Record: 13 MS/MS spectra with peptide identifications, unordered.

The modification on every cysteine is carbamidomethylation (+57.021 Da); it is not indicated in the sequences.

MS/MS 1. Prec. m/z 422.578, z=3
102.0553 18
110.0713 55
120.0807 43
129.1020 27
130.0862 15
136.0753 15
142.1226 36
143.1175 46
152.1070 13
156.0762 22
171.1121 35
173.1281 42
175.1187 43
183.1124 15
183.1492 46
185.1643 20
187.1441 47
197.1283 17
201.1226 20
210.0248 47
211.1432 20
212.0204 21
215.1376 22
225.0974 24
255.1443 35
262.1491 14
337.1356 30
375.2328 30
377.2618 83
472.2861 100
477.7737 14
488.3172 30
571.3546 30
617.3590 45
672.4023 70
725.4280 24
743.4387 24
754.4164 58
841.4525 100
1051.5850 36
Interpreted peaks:
102.06,imm(E)
110.07,imm(H)
175.12,y1
187.14,a2
197.13,b2-H2O
215.14,b2
262.15,y2
375.23,y3
477.77,y8(2+)
488.32,y4
617.36,y5
754.42,y6
841.45,y7
1051.59,y9
Sequences that fit:
- LTPLSHEIISR - firm
Formula: C56H96N16O17
Matched intensity: 37%
Backbone bonds with an ion: 9 of 10
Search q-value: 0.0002
Protein's organism: Rattus norvegicus

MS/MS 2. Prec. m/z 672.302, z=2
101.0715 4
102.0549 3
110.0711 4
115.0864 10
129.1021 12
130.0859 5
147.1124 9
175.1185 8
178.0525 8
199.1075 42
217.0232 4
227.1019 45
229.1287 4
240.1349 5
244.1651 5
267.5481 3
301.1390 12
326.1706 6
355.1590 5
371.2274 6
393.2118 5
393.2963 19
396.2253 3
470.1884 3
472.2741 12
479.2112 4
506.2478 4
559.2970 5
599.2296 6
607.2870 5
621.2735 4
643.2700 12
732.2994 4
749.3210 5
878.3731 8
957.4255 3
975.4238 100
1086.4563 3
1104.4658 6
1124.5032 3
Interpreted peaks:
101.07,imm(Q)
102.05,imm(E)
115.09,a2
129.10,y1-H2O
130.09,y1-NH3
147.11,y1
199.11,internal-PE-CO
227.10,internal-PE
240.13,b3
355.16,internal-PEQ
470.19,internal-PEQD
479.21,y8-H2O(2+)
506.25,y4
599.23,internal-PEQDE
621.27,y5
732.30,y6-NH3
749.32,y6
878.37,y7
957.43,y8-H2O
975.42,y8
1086.46,y9-H2O
1104.47,y9
Sequences that fit:
- AAPEPEQDETEK - firm
Formula: C55H86N14O25
Matched intensity: 70%
Backbone bonds with an ion: 7 of 11
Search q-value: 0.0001

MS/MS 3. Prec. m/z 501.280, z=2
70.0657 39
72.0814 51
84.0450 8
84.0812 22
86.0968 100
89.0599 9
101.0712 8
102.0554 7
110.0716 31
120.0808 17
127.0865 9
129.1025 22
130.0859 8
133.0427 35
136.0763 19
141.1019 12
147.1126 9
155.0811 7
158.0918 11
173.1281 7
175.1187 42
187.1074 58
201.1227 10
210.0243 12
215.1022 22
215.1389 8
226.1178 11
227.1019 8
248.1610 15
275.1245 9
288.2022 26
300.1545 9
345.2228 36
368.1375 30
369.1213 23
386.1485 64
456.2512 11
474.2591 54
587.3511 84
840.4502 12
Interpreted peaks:
70.07,imm(P)
72.08,imm(V)
84.05,imm(E-H2O)
84.08,imm(K-NH3)
86.10,imm(L/I)
102.06,imm(E)
129.10,y1-H2O
130.09,y1-NH3
147.11,y1
173.13,internal-VT-CO
187.11,a2
201.12,internal-VT
215.10,b2
215.14,internal-TL
227.10,internal-PE
248.16,y2
456.25,y4-H2O
474.26,y4
587.35,y5
Sequences that fit:
- DVVTLPETK - firm
Formula: C44H76N10O16
Matched intensity: 56%
Backbone bonds with an ion: 5 of 8
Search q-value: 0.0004
Protein's organism: Rattus norvegicus

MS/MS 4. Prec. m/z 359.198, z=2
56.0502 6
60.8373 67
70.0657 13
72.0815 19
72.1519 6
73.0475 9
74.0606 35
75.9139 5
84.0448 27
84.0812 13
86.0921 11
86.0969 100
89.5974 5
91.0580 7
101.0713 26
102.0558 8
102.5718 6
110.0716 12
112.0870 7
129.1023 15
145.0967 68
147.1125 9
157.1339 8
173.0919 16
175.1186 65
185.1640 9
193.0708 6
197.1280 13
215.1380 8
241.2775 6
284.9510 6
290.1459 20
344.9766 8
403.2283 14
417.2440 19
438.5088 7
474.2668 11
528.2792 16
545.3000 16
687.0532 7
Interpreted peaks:
74.06,a1
86.10,imm(L/I)
112.09,imm(R-NH3)
145.10,a2
173.09,b2
175.12,y1
290.15,y2
403.23,y3
474.27,y4
528.28,y5-NH3
545.30,y5
Sequences that fit:
- TAAALDR - firm
Formula: C29H52N10O11
Matched intensity: 50%
Backbone bonds with an ion: 5 of 6
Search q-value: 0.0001
Protein's organism: Rattus norvegicus

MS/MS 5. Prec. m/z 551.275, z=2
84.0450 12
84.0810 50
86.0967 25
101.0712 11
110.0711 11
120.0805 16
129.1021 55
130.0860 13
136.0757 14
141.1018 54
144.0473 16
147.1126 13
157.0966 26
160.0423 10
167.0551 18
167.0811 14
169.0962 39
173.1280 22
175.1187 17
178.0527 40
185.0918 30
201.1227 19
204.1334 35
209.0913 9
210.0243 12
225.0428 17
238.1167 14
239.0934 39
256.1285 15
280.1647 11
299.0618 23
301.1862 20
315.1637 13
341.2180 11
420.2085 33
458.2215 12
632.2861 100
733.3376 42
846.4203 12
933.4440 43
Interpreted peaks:
84.05,imm(E-H2O)
84.08,imm(K-NH3)
86.10,imm(L/I)
129.10,y1-H2O
130.09,y1-NH3
141.10,a2
147.11,y1
157.10,internal-PS-CO
167.08,internal-PS-H2O
169.10,b2
173.13,internal-SL-CO
185.09,internal-PS
201.12,internal-SL
204.13,y2
238.12,b3-H2O
256.13,b3
315.16,y3-H2O
420.21,y4
458.22,y9-H2O(2+)
632.29,y6
733.34,y7
846.42,y8
933.44,y9
Sequences that fit:
- APSLTPDSEGK - firm
Formula: C46H76N12O19
Matched intensity: 70%
Backbone bonds with an ion: 7 of 10
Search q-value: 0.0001

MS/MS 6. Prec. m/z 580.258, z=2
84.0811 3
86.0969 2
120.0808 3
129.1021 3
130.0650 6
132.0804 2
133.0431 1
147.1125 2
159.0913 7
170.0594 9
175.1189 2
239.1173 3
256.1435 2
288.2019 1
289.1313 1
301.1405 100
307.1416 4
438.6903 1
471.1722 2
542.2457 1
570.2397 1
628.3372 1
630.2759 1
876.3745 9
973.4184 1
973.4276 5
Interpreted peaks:
84.08,imm(K-NH3)
129.10,y1-H2O
133.04,imm(C(cam))
147.11,y1
159.09,imm(W)
256.14,a2
289.13,y2-H2O
307.14,y2
438.69,y7(2+)
876.37,y7
973.43,y8
Sequences that fit:
- WPPEDEVCK - firm
Formula: C51H74N12O17S
Matched intensity: 22%
Backbone bonds with an ion: 4 of 8
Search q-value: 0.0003
Protein's organism: Rattus norvegicus

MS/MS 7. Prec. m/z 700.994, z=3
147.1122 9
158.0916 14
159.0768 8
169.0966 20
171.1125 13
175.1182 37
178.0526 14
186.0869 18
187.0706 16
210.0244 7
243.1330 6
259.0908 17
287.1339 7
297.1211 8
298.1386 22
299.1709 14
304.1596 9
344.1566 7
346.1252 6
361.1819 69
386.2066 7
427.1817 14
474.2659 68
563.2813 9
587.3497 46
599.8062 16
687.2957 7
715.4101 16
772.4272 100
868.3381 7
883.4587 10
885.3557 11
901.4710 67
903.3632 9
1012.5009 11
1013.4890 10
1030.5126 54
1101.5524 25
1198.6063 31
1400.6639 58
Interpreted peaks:
158.09,y1-NH3
159.08,internal-GE-CO
169.10,internal-PA
171.11,b2
175.12,y1
186.09,internal-GQ
187.07,internal-GE
259.09,internal-EE
287.13,y2-NH3
298.14,internal-PAE
299.17,b3
304.16,y2
344.16,y3-NH3
346.13,internal-EES
361.18,y3
386.21,b4
427.18,internal-PAEE
474.27,y4
587.35,y5
599.81,y11(2+)
687.30,b7
715.41,y6
772.43,y7
883.46,y8-H2O
885.36,b9-H2O
901.47,y8
903.36,b9
1012.50,y9-H2O
1013.49,y9-NH3
1030.51,y9
1101.55,y10
1198.61,y11
Sequences that fit:
- VAQSDGEESPAEEGQLLGER - firm
Formula: C85H137N25O37
Matched intensity: 87%
Backbone bonds with an ion: 15 of 19
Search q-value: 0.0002
Protein's organism: Rattus norvegicus

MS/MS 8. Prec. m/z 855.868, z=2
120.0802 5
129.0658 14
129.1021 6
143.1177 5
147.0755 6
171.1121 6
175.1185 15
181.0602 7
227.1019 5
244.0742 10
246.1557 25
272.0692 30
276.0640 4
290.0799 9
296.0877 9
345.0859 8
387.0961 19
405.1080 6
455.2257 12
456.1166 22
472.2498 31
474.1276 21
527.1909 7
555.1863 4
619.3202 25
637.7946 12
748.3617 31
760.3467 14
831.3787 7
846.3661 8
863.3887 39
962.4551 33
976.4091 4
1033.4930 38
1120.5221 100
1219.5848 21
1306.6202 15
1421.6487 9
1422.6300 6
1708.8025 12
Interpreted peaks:
120.08,imm(F)
143.12,internal-AV-CO
171.11,internal-AV
175.12,y1
227.10,internal-PE
246.16,y2
272.07,b2-H2O
276.06,internal-CD
290.08,b2
387.10,b3-H2O
405.11,b3
455.23,y4-NH3
472.25,y4
474.13,b4-H2O
619.32,y5
748.36,y6
846.37,y7-NH3
863.39,y7
962.46,y8
1033.49,y9
1120.52,y10
1219.58,y11
1306.62,y12
1421.65,y13
Sequences that fit:
- ECDSVSAVDEFPEAR - firm
Formula: C70H107N19O29S
Matched intensity: 78%
Backbone bonds with an ion: 12 of 14
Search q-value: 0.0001
Protein's organism: Rattus norvegicus

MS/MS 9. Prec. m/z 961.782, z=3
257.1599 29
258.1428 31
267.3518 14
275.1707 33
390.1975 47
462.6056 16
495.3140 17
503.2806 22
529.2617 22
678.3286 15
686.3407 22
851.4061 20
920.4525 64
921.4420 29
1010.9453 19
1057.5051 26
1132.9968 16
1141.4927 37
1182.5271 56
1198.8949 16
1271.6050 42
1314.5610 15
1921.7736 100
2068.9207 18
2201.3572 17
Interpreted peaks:
257.16,y2-H2O
258.14,y2-NH3
275.17,y2
390.20,y3
503.28,y4
529.26,b9(2+)
678.33,b12-NH3(2+)
686.34,b6
851.41,b15(2+)
920.45,b8
1057.51,b9
1133.00,b20-NH3(2+)
1141.49,b20(2+)
1182.53,y10
1271.61,b11
Sequences that fit:
- SVEDVRPHHVDTNSQSACFDVIDQK - good
Formula: C120H187N37O44S
Matched intensity: 65%
Backbone bonds with an ion: 9 of 24
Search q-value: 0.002

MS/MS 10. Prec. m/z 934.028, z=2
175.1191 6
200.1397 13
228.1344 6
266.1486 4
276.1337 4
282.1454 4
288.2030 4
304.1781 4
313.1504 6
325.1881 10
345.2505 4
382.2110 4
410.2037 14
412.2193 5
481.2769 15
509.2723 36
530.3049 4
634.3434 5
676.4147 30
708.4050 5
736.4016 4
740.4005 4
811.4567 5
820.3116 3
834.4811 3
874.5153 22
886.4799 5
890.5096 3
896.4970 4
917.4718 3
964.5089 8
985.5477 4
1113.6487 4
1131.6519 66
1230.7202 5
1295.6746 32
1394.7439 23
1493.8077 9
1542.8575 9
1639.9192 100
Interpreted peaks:
200.14,a2
228.13,b2
282.15,internal-PPS
313.15,internal-PSGA
325.19,b3
345.25,y3
410.20,internal-PPSGA
412.22,internal-PSGAV
481.28,a5
509.27,b5
530.30,internal-PPHVV
676.41,y6
708.41,a8
736.40,b8
811.46,y17-H2O(2+)
834.48,y8
1113.65,y11-H2O
1131.65,y11
1230.72,y12
1542.86,y16
1639.92,y17
Sequences that fit:
- NLPPSGAVPVTGTPPHVVK - good
Formula: C85H139N23O24
Matched intensity: 70%
Backbone bonds with an ion: 8 of 18
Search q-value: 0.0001

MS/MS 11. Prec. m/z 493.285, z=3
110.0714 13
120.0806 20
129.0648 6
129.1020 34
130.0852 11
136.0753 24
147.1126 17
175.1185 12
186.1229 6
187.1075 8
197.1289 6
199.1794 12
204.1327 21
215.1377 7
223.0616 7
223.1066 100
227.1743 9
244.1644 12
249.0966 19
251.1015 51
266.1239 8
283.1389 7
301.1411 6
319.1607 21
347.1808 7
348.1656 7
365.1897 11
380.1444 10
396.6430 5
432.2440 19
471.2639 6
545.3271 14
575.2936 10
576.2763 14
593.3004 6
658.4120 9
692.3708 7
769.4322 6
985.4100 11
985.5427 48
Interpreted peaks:
110.07,imm(H)
129.10,y1-H2O
130.09,y1-NH3
147.11,y1
186.12,y2-H2O
187.11,y2-NH3
204.13,y2
249.10,b2-NH3
266.12,b2
319.16,y3
347.18,b3-H2O
348.17,b3-NH3
365.19,b3
432.24,y4
545.33,y5
575.29,b5-H2O
576.28,b5-NH3
593.30,b5
658.41,y6
692.37,b6
Sequences that fit:
- QHVIDVQILLDGK - firm
Formula: C66H112N18O20
Matched intensity: 42%
Backbone bonds with an ion: 10 of 12
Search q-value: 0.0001
Protein's organism: Rattus norvegicus

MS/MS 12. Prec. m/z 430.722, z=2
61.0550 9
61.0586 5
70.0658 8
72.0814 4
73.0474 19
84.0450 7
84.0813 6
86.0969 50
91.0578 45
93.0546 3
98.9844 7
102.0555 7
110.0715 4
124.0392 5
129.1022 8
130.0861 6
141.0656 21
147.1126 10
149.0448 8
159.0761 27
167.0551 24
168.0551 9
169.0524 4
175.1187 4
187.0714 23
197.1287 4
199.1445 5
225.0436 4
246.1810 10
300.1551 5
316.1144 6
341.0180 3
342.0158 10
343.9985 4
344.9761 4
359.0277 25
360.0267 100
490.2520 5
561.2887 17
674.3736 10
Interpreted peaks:
72.08,imm(V)
84.05,imm(E-H2O)
84.08,imm(K-NH3)
86.10,imm(L/I)
102.06,imm(E)
129.10,y1-H2O
130.09,y1-NH3
147.11,y1
246.18,y2
300.16,b3
490.25,y4
561.29,y5
Sequences that fit:
- (+42.01)-GLSADEVK - good
- (+42.01)-GSLADEVK - speculative
Two adjacent residues could be the other way round.
Formula: C36H61N9O15
Matched intensity: 25%
Backbone bonds with an ion: 4 of 7
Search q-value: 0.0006
Protein's organism: Rattus norvegicus

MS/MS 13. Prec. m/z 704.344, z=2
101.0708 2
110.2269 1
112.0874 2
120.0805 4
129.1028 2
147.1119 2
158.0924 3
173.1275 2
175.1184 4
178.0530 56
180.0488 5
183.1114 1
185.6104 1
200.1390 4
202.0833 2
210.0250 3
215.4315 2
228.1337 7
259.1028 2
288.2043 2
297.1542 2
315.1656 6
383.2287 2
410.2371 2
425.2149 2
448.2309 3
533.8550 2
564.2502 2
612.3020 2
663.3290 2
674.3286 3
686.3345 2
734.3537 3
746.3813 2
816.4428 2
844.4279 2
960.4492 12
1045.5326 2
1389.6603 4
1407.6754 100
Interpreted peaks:
101.07,imm(Q)
112.09,imm(R-NH3)
120.08,imm(F)
158.09,y1-NH3
175.12,y1
448.23,b4
564.25,y4
663.33,y5
674.33,b6
734.35,y6
844.43,b8
960.45,y8
1407.68,precursor
Sequences that fit:
- FGSRPEAVTQCR - good
Formula: C58H94N20O19S
Matched intensity: 54%
Backbone bonds with an ion: 5 of 11
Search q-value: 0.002

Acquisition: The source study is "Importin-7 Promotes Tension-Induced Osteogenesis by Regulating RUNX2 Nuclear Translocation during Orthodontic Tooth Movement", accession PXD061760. Sample organism: Rattus norvegicus. Protein digestion was performed with trypsin. The instrument used was Q Exactive. Fragments with a clear isotope pattern were recalculated as singly charged ions.